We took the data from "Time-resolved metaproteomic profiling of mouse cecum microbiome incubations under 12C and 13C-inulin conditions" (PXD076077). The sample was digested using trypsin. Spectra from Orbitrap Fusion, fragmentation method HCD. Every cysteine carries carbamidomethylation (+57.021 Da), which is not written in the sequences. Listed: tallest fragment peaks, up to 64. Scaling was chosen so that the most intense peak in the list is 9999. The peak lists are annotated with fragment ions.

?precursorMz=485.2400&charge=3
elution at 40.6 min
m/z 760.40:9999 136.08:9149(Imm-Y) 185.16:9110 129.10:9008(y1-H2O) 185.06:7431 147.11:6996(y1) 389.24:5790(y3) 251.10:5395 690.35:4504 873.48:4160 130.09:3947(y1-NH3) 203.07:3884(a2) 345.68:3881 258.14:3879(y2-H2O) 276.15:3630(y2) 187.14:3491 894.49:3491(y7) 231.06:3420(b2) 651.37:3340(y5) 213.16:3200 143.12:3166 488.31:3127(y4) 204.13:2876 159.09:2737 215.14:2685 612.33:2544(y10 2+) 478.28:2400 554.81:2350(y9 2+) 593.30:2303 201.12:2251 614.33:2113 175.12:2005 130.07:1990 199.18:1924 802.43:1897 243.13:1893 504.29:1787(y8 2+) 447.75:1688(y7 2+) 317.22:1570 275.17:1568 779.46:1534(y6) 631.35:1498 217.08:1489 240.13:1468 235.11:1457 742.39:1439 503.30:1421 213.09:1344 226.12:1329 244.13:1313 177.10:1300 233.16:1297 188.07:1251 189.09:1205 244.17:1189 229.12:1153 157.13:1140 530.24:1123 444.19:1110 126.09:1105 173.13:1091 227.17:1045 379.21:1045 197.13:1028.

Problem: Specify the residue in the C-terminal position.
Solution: Lysine (K)

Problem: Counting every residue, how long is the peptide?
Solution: Number of residues: 12.

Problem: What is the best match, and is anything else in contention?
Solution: DDDTLDKYVLEK, very strong

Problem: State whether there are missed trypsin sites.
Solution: The chain stayed uncut after K7, which makes 1.

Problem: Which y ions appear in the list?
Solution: y1, y2, y3, y4, y5, y6, y7, y8, y9 and y10.